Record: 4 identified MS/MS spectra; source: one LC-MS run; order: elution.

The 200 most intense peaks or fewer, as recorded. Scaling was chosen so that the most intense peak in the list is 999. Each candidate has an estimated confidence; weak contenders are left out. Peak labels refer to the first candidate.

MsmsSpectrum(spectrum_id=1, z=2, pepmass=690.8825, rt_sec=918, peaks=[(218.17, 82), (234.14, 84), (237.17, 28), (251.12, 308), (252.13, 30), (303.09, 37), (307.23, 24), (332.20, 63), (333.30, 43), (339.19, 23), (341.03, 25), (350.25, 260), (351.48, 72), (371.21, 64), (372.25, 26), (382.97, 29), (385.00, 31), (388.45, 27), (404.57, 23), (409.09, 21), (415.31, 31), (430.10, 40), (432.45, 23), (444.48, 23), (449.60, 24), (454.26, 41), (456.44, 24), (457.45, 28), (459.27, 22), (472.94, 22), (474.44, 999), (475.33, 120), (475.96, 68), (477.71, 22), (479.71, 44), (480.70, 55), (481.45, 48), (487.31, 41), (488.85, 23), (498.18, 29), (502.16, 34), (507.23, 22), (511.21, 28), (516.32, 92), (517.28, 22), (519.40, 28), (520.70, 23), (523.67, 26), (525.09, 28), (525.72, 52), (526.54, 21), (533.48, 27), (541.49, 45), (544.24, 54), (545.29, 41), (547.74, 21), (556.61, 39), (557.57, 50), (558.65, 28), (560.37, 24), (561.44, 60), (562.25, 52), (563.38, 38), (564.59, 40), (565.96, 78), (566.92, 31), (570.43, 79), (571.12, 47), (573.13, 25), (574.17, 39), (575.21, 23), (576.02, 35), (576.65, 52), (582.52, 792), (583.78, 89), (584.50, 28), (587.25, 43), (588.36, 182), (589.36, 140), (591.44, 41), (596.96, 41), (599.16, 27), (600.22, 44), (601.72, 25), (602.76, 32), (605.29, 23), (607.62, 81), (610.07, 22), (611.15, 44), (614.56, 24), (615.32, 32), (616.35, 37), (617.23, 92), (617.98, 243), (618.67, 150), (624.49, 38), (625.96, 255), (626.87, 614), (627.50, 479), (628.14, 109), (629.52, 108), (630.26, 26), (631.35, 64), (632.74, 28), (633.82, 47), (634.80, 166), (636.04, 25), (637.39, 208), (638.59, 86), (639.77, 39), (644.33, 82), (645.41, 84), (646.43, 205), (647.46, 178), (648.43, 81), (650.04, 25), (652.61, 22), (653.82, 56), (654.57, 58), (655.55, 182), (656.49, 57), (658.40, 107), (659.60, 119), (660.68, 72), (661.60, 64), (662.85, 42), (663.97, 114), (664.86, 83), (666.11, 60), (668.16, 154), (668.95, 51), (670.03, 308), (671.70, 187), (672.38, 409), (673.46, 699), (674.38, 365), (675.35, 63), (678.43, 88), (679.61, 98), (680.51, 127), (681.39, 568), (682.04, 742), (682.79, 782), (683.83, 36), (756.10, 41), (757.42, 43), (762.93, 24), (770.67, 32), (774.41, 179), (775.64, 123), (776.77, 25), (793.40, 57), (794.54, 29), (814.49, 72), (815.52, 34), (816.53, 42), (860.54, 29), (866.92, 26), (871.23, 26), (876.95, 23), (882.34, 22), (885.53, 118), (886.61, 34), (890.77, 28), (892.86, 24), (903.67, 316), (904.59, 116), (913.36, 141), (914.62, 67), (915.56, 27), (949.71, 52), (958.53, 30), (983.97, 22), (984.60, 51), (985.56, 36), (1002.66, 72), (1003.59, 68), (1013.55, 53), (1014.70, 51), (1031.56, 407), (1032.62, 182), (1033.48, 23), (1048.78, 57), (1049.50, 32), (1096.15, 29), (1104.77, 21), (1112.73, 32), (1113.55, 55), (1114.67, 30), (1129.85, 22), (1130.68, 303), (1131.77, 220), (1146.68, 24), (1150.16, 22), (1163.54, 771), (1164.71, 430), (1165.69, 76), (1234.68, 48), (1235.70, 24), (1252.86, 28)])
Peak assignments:
218.17: y2+
588.36: y5+
774.41: y7+
1031.56: y9+
1130.68: y10+
251.12: b2+
350.25: b3+
793.40: b7+
1163.54: b10+
582.52: b10++
1234.68: b11+
617.98: b11++
1013.55: y9-H2O+
234.14: b2-NH3+
332.20: b3-H2O+
646.43: b6-H2O+
682.04: precursor-H2O++
794.54: b7+ M+1
1032.62: y9+ M+1
1131.77: y10+ M+1
1164.71: b10+ M+1
1235.70: b11+ M+1
Plausible peptides:
  IHVKEGERVDAK [99%]
Precursor mass error: -1.2 ppm
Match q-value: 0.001
Source protein: Cytoplasmic FMR1-interacting protein 1 (Cyfip1, Q7TMB8)

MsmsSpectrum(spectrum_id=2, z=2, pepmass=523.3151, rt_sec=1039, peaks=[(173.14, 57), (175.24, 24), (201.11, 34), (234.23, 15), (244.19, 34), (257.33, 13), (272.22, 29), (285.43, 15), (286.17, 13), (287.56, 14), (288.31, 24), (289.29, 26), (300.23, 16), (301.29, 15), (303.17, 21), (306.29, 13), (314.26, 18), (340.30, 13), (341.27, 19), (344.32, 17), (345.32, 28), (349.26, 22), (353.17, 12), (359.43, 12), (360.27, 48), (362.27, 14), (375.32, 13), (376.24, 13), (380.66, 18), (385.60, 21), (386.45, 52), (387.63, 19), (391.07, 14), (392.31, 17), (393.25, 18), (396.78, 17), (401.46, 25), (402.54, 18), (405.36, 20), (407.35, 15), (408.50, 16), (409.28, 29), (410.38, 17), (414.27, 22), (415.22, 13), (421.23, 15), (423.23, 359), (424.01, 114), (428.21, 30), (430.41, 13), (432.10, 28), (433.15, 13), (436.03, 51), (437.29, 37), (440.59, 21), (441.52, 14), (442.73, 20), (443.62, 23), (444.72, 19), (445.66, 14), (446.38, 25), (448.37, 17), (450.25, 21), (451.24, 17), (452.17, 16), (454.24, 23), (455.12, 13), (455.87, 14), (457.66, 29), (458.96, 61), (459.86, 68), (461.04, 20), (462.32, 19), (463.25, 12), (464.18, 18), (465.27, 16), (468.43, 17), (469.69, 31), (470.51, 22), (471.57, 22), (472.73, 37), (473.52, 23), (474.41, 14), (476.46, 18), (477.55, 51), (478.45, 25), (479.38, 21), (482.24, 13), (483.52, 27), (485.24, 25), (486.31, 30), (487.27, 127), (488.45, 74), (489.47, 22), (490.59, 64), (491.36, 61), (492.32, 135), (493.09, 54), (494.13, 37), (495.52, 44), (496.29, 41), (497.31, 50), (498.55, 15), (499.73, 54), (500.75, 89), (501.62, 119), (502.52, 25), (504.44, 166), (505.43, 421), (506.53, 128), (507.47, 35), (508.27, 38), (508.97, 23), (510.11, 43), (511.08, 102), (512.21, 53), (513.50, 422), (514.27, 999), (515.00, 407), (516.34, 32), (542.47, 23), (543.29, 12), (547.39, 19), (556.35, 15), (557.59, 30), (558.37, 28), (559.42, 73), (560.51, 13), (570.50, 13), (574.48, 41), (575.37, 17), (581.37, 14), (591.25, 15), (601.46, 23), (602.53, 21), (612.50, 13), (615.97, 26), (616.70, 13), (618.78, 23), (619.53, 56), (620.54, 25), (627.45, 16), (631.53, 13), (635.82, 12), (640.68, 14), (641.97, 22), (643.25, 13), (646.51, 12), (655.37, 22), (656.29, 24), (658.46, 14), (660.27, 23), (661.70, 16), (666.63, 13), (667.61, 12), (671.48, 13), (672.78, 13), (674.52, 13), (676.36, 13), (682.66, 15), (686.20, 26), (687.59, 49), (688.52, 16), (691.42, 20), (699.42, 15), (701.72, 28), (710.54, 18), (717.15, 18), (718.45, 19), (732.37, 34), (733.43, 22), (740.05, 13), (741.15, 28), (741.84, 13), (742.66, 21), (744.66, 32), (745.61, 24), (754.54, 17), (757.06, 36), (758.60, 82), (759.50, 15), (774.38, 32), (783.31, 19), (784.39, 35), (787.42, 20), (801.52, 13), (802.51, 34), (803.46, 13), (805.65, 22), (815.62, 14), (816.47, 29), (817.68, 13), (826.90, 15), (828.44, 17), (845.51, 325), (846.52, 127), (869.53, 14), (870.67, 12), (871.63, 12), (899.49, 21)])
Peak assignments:
244.19: y2+
345.32: y3+
446.38: y4+
758.60: y7+
845.51: y8+
423.23: y8++
201.11: b2+
802.51: b8+
899.49: b9+
454.24: b5-H2O+
173.14: a2+
514.27: precursor-H2O++
759.50: y7+ M+1
803.46: b8+ M+1
846.52: y8+ M+1
Plausible peptides:
  TVSALKTTPK [98%]
Precursor mass error: -2.2 ppm
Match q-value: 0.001
Source protein: Xanthine dehydrogenase/oxidase (Xdh, Q00519)

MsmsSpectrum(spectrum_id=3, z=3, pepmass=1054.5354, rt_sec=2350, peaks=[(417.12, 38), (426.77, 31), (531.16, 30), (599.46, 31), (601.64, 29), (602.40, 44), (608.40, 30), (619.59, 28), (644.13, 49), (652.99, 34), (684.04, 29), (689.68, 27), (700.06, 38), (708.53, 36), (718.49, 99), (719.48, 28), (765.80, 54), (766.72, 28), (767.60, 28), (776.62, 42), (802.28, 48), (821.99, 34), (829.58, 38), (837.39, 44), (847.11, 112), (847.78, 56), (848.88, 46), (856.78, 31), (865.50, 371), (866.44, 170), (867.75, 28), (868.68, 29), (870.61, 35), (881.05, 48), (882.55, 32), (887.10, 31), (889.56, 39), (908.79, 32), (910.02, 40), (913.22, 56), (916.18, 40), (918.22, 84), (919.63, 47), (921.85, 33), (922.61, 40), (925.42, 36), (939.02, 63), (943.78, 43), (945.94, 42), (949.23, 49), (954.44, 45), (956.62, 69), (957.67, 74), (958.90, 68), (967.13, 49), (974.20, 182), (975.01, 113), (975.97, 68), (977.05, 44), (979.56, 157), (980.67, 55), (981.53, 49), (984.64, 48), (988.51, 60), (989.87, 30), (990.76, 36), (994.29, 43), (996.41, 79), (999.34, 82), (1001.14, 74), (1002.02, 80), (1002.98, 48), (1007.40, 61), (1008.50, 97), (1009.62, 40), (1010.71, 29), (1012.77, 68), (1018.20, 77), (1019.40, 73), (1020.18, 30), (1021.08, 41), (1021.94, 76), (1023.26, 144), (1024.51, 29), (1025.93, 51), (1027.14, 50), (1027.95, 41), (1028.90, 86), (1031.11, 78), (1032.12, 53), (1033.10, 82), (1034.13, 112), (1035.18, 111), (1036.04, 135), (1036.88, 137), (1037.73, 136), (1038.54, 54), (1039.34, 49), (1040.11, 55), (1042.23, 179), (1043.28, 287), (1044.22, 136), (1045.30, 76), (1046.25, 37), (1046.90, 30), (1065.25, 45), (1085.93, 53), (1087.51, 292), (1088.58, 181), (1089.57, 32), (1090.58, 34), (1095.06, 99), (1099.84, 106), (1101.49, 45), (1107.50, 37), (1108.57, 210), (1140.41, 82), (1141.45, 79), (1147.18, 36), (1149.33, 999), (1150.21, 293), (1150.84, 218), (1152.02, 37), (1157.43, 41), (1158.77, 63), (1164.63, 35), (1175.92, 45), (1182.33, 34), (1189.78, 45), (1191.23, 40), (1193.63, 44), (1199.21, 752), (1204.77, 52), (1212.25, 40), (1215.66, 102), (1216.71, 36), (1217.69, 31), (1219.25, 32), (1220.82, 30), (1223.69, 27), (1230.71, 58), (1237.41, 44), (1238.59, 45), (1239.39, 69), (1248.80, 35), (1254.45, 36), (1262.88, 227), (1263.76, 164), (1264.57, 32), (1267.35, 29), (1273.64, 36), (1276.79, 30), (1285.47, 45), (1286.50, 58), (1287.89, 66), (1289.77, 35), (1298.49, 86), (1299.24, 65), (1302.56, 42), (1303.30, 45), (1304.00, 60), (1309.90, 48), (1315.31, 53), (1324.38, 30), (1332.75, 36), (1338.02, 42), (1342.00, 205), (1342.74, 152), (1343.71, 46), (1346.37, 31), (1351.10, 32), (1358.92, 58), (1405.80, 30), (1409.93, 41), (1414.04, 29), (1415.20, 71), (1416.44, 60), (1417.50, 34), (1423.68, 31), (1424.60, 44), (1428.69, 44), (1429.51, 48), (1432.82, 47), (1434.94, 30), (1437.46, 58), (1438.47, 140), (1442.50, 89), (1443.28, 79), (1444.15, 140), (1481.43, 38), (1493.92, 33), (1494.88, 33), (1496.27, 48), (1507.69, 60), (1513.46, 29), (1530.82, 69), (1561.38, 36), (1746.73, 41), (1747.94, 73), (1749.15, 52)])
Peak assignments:
417.12: y3+
718.49: y6+
1087.51: y9+
1215.66: y10+
1530.82: y13+
979.56: y17++
1149.33: y20++
1262.88: y22++
1298.49: y23++
1342.00: y24++
865.50: b9+
1746.73: b17+
1028.90: b20-H2O++
974.20: b19++ or y8+
719.48: y6+ M+1
866.44: b9+ M+1
1088.58: y9+ M+1
1216.71: y10+ M+1
Plausible peptides:
  AASSYSAKVPLEVQEADEAKLQQTEAELR [99%]
Precursor mass error: -1.4 ppm
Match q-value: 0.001
Source protein: Valine--tRNA ligase (Vars1, Q9Z1Q9)

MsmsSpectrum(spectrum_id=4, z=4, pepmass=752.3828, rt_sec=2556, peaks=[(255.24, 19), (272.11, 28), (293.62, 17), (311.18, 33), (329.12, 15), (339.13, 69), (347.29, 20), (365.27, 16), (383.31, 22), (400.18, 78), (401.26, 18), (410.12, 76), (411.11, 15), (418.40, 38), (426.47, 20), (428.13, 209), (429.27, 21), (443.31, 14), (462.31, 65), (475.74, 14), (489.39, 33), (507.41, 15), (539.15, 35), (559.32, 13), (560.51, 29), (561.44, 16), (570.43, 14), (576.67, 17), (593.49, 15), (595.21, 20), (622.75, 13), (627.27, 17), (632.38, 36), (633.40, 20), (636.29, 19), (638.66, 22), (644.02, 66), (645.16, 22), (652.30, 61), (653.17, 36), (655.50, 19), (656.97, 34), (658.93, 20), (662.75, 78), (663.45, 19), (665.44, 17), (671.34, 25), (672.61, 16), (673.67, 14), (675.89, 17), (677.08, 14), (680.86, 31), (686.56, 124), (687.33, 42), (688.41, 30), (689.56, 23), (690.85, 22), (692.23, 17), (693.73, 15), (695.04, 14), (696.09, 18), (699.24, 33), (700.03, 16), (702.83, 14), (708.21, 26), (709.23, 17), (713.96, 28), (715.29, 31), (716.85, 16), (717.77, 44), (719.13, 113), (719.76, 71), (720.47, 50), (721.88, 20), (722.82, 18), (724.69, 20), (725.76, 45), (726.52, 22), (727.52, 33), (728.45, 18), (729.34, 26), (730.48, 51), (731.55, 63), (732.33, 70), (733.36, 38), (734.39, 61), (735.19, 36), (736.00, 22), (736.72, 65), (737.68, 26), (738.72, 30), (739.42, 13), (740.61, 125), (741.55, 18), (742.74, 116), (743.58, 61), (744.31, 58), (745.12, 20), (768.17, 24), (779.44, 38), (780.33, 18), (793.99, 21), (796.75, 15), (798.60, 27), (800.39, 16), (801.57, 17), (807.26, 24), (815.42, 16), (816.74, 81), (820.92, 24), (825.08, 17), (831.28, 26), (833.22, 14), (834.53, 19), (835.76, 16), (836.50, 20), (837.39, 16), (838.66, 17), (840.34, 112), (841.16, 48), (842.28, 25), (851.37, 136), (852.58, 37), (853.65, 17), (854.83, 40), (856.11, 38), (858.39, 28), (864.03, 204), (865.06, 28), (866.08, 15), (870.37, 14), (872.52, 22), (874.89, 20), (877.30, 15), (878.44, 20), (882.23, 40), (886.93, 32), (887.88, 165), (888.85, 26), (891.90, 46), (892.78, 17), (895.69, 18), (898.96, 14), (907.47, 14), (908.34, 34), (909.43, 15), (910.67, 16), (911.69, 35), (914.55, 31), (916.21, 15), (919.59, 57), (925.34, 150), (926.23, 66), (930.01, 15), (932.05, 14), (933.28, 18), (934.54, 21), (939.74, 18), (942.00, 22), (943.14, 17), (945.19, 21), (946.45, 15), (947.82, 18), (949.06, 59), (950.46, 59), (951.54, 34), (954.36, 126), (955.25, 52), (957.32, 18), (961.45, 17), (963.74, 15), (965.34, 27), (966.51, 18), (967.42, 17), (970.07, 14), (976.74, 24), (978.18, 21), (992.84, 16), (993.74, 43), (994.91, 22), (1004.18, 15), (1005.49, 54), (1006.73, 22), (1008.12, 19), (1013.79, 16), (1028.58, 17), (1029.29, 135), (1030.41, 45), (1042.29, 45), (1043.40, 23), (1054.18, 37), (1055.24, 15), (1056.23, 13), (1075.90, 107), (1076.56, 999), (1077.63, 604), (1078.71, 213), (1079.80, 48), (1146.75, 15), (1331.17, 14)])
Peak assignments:
347.29: y3+
418.40: y4+
489.39: y5+
851.37: y8+
950.46: y9+
727.52: b7+
1029.29: b21++
686.56: b21+++
816.74: b24+++
840.34: b25+++
864.03: b26+++
887.88: b27+++
954.36: b29+++
925.34: b28+++ or y19-H2O++
728.45: b7+ M+1
951.54: y9+ M+1
Plausible peptides:
  AVGKEELGKNINADEAAAM[Oxidation]GAVYQAAALSK [99%]
Precursor mass error: -3.6 ppm
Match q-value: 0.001
Source protein: Hypoxia up-regulated protein 1 (Hyou1, Q9JKR6)

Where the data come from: Organism of origin: Mus musculus. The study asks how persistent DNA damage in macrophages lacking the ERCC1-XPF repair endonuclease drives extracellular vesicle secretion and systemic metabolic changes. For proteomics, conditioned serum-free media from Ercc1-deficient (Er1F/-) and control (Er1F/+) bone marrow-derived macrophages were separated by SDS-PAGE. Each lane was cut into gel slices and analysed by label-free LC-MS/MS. Sample details: run type: fraction series; material: bone marrow-derived macrophage conditioned medium; medium: serum-free medium; time: 24 hours culture; extract: SDS-PAGE gel slices, in-gel trypsin digest. Enzymatic digestion was performed using trypsin. Instrument | LTQ Orbitrap. Low-resolution MS/MS; allow 0.5 m/z on fragment masses.